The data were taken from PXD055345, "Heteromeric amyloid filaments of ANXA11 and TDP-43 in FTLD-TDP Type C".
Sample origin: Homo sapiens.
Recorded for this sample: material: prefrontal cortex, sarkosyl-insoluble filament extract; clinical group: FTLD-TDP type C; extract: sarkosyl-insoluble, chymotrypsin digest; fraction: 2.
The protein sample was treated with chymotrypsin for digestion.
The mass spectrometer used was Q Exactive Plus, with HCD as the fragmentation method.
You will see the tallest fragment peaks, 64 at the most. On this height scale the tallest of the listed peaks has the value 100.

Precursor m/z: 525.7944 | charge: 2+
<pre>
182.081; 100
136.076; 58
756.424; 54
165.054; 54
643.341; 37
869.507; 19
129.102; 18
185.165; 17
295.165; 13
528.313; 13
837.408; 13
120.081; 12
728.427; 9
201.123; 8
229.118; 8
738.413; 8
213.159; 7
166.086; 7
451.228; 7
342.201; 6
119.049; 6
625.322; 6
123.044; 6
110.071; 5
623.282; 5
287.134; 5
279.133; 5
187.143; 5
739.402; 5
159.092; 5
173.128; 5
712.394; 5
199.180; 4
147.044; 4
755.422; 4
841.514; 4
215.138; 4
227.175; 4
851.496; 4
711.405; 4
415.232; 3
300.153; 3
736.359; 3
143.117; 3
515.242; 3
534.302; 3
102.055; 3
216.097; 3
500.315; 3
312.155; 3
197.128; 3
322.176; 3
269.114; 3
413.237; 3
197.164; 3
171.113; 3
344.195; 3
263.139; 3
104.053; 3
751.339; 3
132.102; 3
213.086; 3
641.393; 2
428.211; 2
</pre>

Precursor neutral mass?
Take the m/z, subtract 1.00728, multiply what remains by 2, and you get 1049.574 Da.

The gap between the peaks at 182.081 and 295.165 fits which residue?
Delta = 113.084; match: leucine or isoleucine (L/I) (residue mass 113.084).

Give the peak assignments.
182.081 = y1 +Y, 295.165 = y2 +L, 344.195 = b3 +KSQ, 415.232 = b4 +A, 528.313 = b5 +I, 643.341 = b6 +D, 322.176 = b6 2+, 756.424 = b7 +L, 869.507 = b8 +L, 738.413 = b7-H2O, 739.402 = b7-NH3, 851.496 = b8-H2O, 500.315 = a5, 728.427 = a7, 841.514 = a8, 199.180 = LL-CO internal, 201.123 = ID-CO internal, 216.097 = SQ internal, 227.175 = LL internal, 229.118 = ID internal, 287.134 = SQA internal, 300.153 = AID internal, 342.201 = IDL internal, 413.237 = AIDL internal, 428.211 = QAID internal, 136.076 = Y immonium

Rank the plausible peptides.
KSQAIDLLY
Estimated confidence: 99%

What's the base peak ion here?
The annotation at m/z 182.081 is y1, which stands for the last residue (Y), charge 1+.

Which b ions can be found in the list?
b3, b4, b5, b6, b7 and b8.

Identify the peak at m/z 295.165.
m/z 295.165 is y2: the last 2 residues (LY), charge 1+.

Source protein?
Isoform RTN1-C of Reticulon-1 (RTN1, Q16799-3), residues 18 to 26.